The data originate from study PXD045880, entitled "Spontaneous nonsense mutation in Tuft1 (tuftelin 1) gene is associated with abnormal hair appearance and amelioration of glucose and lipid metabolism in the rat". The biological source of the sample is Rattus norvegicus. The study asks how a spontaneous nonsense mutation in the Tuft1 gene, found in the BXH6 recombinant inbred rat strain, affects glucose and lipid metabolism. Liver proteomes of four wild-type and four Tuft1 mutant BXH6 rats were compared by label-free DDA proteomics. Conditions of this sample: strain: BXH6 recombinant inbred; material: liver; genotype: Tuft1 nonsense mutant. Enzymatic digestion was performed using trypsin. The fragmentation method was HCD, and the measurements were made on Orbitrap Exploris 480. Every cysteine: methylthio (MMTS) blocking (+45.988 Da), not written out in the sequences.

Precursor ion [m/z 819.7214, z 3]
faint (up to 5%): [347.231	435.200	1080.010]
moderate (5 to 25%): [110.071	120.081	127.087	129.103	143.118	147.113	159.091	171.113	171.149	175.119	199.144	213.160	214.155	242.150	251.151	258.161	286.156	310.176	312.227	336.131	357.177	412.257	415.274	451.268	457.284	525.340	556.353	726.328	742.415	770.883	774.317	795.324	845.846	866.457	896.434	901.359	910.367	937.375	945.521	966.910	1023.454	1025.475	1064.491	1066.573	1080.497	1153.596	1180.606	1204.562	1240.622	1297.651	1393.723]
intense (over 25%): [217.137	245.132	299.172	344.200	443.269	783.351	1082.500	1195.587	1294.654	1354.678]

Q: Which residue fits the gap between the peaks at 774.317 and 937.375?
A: The separation is 163.058, consistent with tyrosine (Y) at residue mass 163.063.

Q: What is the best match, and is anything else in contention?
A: AVQLLLETSADNQHYYCDSLK, probability 0.99

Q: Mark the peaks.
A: 110.071 imm. H; 129.103 y1-H2O; 143.118 a2; 147.113 y1; 171.113 b2; 299.172 b3; 347.231 y3; 412.257 b4; 525.340 b5; 774.317 y6; 795.324 y13++; 845.846 y14++; 901.359 y15-H2O++; 910.367 y15++; 937.375 y7; 966.910 y16++; 1023.454 y17++
Further peaks fit a co-eluting peptide: MIVVLGEIGGTEEYK, charge 2, m/z 819.42; its peaks: 245.132 b2; 310.176 y2; 344.200 b3; 443.269 b4; 556.353 b5; 726.328 y6; 742.415 b7; 783.351 y7; 896.434 y8; 1025.475 y9; 1082.500 y10; 1195.587 y11; 1294.654 y12; 1393.723 y13